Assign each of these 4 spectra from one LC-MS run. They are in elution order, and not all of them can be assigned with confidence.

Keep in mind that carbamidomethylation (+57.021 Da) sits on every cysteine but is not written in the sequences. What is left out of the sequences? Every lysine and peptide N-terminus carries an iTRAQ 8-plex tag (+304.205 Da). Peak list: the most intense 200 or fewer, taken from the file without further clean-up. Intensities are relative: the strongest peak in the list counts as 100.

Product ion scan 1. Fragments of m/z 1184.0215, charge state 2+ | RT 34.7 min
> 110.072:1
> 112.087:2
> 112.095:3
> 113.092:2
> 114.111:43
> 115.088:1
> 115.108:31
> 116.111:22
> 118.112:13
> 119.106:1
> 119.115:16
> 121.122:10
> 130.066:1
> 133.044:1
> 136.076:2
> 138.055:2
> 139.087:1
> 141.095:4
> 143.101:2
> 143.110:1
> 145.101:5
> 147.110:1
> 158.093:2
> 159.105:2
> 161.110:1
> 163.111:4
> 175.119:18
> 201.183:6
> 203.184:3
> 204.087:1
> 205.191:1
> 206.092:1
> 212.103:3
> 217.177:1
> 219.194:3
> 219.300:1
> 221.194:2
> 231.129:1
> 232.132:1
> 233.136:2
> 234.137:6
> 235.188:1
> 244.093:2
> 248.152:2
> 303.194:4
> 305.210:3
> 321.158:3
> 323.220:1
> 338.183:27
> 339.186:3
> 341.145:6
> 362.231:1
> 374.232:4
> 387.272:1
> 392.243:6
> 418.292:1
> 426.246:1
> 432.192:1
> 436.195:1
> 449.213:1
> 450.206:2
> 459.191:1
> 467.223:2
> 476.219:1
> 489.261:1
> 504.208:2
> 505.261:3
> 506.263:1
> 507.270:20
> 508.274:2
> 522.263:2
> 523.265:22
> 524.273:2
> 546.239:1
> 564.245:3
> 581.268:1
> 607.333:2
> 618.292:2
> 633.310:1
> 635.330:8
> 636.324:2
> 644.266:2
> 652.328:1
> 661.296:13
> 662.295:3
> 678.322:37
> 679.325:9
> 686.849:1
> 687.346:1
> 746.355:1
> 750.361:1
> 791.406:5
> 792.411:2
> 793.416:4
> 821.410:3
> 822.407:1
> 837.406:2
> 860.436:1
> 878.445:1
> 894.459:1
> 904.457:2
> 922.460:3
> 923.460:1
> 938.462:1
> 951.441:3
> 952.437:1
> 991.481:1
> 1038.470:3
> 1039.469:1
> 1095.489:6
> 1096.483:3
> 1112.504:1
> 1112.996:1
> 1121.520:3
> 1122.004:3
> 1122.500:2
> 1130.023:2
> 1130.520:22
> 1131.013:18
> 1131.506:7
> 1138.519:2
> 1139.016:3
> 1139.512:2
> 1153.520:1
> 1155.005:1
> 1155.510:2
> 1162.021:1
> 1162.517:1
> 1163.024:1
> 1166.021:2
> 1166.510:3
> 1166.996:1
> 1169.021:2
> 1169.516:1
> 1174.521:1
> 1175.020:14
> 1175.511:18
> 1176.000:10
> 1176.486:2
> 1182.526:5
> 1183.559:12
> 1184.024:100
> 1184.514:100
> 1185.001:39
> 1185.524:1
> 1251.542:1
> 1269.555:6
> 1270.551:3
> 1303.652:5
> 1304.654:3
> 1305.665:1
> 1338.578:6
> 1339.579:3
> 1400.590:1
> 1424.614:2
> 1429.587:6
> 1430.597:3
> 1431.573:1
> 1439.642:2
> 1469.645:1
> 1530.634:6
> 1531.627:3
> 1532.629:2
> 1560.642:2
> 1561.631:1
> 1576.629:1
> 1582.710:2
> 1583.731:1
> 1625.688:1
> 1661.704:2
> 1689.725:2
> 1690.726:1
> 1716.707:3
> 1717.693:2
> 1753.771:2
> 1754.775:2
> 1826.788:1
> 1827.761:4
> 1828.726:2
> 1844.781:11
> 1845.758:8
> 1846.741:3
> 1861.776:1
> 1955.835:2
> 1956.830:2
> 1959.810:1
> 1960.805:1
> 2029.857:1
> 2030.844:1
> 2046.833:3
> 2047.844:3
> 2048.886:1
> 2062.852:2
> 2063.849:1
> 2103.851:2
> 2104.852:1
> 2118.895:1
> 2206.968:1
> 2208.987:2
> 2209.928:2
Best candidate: SDQW[+15.9949]TCSSGSCIPNEYR (leaning)
Peak assignments: 175.119 -> y1; 338.183 -> y2; 467.223 -> y3; 581.268 -> y4; 678.322 -> y5; 791.406 -> y6; 951.441 -> y7; 1038.470 -> y8; 1095.489 -> y9; 1269.555 -> y11; 1429.587 -> y12; 1530.634 -> y13; 392.243 -> b1; 507.270 -> b2; 635.330 -> b3; 837.406 -> b4; 938.462 -> b5; 1576.629 -> b11; 1689.725 -> b12; 2029.857 -> b15; 158.093 -> y1-NH3; 321.158 -> y2-NH3; 449.213 -> y3-H2O; 564.245 -> y4-NH3; 661.296 -> y5-NH3; 1251.542 -> y11-H2O; 489.261 -> b2-H2O; 607.333 -> a3; 1175.020 -> prec-H2O(2+); 1184.024 -> prec(2+); 212.103 -> int. PN; 244.093 -> int. DQ; 341.145 -> int. PNE; 432.192 -> int. QW[+15.9949]T; 504.208 -> int. PNEY; 112.087 -> immonium R-NH3; 133.044 -> immonium C(cam); 136.076 -> immonium Y; 114.111 -> tag reporter; 115.108 -> tag reporter; 116.111 -> tag reporter; 118.112 -> tag reporter; 119.106 -> tag reporter; 119.115 -> tag reporter; 121.122 -> tag reporter; 339.186 -> y2 M+1; 508.274 -> b2 M+1; 662.295 -> y5-NH3 M+1; 679.325 -> y5 M+1; 792.411 -> y6 M+1; 952.437 -> y7 M+1; 1039.469 -> y8 M+1; 1096.483 -> y9 M+1; 1270.551 -> y11 M+1; 1430.597 -> y12 M+1; 1531.627 -> y13 M+1; 1532.629 -> y13 M+2; 1690.726 -> b12 M+1; 2030.844 -> b15 M+1

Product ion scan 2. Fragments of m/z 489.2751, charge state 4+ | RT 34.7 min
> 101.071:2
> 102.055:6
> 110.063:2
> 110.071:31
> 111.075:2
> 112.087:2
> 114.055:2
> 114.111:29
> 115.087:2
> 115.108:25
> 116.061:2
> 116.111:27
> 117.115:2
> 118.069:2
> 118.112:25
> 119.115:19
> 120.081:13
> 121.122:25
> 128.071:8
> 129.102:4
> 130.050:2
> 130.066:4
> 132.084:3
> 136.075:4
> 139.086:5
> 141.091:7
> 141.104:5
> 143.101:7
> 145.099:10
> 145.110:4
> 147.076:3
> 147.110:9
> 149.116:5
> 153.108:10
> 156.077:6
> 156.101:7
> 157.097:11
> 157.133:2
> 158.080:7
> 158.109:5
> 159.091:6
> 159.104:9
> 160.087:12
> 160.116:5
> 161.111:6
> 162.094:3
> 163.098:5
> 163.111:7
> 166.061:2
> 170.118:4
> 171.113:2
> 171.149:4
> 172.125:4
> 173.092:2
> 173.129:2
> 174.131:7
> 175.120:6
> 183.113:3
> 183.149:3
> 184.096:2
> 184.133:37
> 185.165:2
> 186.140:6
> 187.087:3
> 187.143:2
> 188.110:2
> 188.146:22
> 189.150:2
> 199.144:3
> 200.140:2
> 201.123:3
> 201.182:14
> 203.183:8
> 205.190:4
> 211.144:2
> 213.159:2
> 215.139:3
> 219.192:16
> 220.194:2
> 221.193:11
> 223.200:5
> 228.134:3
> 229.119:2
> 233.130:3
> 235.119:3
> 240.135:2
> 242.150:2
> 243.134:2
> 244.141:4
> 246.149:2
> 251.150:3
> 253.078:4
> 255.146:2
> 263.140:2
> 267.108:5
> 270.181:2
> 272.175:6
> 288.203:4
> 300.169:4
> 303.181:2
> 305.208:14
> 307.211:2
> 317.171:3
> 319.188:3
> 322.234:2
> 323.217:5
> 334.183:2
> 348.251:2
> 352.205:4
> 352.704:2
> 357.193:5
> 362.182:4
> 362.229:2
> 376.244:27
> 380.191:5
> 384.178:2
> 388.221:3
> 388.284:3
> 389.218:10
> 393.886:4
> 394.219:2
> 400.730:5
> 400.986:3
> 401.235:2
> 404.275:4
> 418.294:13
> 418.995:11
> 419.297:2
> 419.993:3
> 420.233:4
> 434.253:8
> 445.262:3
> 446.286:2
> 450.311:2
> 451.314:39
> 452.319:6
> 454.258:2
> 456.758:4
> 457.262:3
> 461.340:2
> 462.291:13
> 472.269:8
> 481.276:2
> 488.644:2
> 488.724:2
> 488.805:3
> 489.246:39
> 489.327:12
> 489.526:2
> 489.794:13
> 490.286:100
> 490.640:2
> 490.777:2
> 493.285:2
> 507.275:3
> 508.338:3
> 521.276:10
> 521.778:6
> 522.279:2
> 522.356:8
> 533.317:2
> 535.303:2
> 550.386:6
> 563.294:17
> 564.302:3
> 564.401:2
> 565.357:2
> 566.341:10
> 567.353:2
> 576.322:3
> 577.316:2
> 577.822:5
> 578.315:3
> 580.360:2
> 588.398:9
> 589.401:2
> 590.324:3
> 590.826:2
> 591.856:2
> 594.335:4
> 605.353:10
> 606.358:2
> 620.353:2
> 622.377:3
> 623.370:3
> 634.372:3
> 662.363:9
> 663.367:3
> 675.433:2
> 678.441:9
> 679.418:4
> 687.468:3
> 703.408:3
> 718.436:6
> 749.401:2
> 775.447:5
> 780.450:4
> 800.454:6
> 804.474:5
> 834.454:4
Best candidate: EEVLHELPHDK (confident)
Order not shown by the fragments: none
Peak assignments: 451.314 -> y1; 566.341 -> y2; 703.408 -> y3; 352.205 -> y3(2+); 800.454 -> y4; 400.730 -> y4(2+); 590.324 -> y7(2+); 393.886 -> y7(3+); 434.253 -> b1; 563.294 -> b2; 662.363 -> b3; 775.447 -> b4; 456.758 -> b5(2+); 521.276 -> b6(2+); 577.822 -> b7(2+); 535.303 -> a2; 634.372 -> a3; 362.182 -> int. LHE-H2O; 380.191 -> int. LHE; 102.055 -> immonium E; 110.071 -> immonium H; 114.111 -> tag reporter; 115.108 -> tag reporter; 116.111 -> tag reporter; 117.115 -> tag reporter; 118.112 -> tag reporter; 119.115 -> tag reporter; 121.122 -> tag reporter; 111.075 -> immonium H M+1; 352.704 -> y3(2+) M+1; 394.219 -> y7(3+) M+1; 401.235 -> y4(2+) M+1; 452.319 -> y1 M+1; 457.262 -> b5(2+) M+1; 521.778 -> b6(2+) M+1; 522.279 -> b6(2+) M+2; 564.302 -> b2 M+1; 590.826 -> y7(2+) M+1; 663.367 -> b3 M+1

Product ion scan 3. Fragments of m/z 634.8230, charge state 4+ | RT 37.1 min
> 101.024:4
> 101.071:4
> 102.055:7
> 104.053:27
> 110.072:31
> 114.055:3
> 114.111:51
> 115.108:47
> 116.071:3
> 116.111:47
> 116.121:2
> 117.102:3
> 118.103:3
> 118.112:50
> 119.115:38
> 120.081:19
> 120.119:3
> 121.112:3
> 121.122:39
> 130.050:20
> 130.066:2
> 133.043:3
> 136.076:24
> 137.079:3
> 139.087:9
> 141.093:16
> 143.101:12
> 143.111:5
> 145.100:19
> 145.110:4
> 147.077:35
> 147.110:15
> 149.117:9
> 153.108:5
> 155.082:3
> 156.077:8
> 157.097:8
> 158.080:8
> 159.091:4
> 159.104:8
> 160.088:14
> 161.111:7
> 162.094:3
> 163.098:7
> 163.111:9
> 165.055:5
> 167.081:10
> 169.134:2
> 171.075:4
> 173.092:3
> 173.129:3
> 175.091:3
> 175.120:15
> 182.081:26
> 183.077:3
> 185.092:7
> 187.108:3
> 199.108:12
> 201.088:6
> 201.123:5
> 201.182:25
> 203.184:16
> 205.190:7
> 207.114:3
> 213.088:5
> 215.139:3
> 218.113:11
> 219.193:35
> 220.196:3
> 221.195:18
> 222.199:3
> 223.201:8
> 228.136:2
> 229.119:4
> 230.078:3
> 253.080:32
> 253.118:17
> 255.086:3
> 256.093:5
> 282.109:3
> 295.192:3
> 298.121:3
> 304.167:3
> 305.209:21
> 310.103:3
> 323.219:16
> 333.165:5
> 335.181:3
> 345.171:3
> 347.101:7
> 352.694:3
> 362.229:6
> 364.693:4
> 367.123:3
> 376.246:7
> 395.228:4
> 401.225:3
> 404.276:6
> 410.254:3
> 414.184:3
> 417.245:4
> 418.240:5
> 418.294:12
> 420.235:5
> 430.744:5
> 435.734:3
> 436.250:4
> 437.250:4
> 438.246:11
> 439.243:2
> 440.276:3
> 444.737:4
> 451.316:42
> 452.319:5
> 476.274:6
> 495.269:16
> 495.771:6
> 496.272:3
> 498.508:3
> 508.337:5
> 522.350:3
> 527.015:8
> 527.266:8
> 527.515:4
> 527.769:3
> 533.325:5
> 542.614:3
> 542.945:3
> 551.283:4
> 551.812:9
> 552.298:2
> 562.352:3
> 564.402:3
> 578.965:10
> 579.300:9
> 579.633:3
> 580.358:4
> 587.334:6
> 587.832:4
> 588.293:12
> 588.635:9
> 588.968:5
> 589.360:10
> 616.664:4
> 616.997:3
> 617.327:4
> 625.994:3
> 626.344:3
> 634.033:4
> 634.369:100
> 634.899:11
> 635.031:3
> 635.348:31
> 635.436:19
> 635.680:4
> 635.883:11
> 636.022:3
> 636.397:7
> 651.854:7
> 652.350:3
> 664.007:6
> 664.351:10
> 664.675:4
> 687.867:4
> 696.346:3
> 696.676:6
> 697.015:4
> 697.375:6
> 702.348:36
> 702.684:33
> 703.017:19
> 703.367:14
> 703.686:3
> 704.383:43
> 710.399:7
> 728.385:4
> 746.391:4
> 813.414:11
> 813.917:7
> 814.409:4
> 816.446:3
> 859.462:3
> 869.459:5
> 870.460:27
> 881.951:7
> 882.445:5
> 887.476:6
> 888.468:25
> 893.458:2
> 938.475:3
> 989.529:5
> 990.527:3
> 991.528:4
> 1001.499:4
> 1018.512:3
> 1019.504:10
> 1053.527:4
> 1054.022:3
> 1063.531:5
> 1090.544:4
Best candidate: RQAEAELAEAHDHINDITAQ (confident)
Order not shown by the fragments: R1-Q2, A3-E4, A10-D12, I17-T18
Peak assignments: 147.077 -> y1; 218.113 -> y2; 295.192 -> b2(2+); 395.228 -> b4(2+); 430.744 -> b5(2+); 989.529 -> b6; 495.269 -> b6(2+); 551.812 -> b7(2+); 587.334 -> b8(2+); 651.854 -> b9(2+); 813.414 -> b12(2+); 542.614 -> b12(3+); 881.951 -> b13(2+); 588.293 -> b13(3+); 938.475 -> b14(2+); 625.994 -> b14(3+); 664.007 -> b15(3+); 702.348 -> b16(3+); 130.050 -> y1-NH3; 201.088 -> y2-NH3; 893.458 -> y8-H2O; 101.071 -> immonium Q; 102.055 -> immonium E; 110.072 -> immonium H; 114.111 -> tag reporter; 115.108 -> tag reporter; 116.111 -> tag reporter; 116.121 -> tag reporter; 117.102 -> tag reporter; 118.103 -> tag reporter; 118.112 -> tag reporter; 119.115 -> tag reporter; 120.119 -> tag reporter; 121.112 -> tag reporter; 121.122 -> tag reporter; 495.771 -> b6(2+) M+1; 496.272 -> b6(2+) M+2; 542.945 -> b12(3+) M+1; 587.832 -> b8(2+) M+1; 652.350 -> b9(2+) M+1; 702.684 -> b16(3+) M+1; 703.017 -> b16(3+) M+2; 813.917 -> b12(2+) M+1; 990.527 -> b6 M+1

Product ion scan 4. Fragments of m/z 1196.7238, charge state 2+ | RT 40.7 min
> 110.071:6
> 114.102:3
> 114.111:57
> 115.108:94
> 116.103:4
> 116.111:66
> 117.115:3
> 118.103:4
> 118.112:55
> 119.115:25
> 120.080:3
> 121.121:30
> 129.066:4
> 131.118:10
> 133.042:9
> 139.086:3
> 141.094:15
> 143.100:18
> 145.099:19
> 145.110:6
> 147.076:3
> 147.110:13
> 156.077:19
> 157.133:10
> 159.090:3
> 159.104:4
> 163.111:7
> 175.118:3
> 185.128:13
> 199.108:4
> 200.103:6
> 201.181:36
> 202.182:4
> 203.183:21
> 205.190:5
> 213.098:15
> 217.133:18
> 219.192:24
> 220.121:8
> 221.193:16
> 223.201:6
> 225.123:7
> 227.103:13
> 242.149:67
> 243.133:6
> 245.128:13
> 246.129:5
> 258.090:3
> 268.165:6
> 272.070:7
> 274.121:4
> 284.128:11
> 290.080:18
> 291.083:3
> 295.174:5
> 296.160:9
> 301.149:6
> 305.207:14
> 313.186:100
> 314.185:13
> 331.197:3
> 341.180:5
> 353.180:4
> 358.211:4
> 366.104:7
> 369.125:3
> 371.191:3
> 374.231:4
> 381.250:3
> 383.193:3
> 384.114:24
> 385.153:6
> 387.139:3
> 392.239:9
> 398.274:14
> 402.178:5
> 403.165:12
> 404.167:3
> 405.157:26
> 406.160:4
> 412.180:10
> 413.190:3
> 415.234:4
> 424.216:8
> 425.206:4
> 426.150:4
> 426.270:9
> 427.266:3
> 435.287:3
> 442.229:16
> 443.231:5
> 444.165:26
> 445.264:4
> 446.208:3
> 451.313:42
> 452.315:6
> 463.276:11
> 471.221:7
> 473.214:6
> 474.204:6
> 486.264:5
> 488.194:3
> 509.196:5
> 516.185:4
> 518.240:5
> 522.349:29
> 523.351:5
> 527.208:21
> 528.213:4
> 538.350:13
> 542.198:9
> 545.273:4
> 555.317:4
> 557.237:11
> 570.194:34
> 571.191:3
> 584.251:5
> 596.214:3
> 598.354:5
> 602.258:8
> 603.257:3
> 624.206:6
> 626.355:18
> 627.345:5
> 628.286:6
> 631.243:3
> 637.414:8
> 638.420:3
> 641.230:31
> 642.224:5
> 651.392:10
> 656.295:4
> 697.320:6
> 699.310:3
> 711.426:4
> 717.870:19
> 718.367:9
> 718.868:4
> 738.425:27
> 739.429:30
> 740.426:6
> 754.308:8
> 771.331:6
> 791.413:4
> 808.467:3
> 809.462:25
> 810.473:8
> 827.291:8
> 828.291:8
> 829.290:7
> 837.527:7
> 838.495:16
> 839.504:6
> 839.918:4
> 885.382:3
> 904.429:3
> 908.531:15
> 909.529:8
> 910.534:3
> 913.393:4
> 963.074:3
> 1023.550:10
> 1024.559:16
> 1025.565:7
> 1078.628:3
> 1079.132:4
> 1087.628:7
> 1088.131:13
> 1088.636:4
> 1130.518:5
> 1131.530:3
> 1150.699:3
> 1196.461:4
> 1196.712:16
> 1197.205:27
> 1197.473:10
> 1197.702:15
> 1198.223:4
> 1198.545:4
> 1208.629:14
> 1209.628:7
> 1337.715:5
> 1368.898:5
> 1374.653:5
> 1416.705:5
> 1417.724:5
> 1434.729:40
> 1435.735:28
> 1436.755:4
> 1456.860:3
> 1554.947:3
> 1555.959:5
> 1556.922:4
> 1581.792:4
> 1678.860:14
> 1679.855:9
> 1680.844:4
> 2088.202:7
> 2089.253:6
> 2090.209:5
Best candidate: SAYLVADKVTVVSK (fairly confident)
Order not shown by the fragments: A6-D7, T10-V11
Peak assignments: 451.313 -> y1; 538.350 -> y2; 637.414 -> y3; 837.527 -> y5; 1368.898 -> y7; 1554.947 -> y9; 392.239 -> b1; 463.276 -> b2; 626.355 -> b3; 739.429 -> b4; 838.495 -> b5; 1024.559 -> b7; 1456.860 -> b8; 1555.959 -> b9; 445.264 -> b2-H2O; 963.074 -> b13-NH3(2+); 435.287 -> a2; 598.354 -> a3; 114.102 -> tag reporter; 114.111 -> tag reporter; 115.108 -> tag reporter; 116.103 -> tag reporter; 116.111 -> tag reporter; 117.115 -> tag reporter; 118.103 -> tag reporter; 118.112 -> tag reporter; 119.115 -> tag reporter; 121.121 -> tag reporter; 452.315 -> y1 M+1; 638.420 -> y3 M+1; 740.426 -> b4 M+1; 839.504 -> b5 M+1; 1025.565 -> b7 M+1

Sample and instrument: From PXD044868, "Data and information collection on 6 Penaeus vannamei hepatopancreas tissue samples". Sample from Penaeus vannamei. Conditions of this sample: material: hepatopancreas; treatment: white spot syndrome virus infection; time: 12 h post infection. The digest was prepared with trypsin. Measured on Q Exactive HF.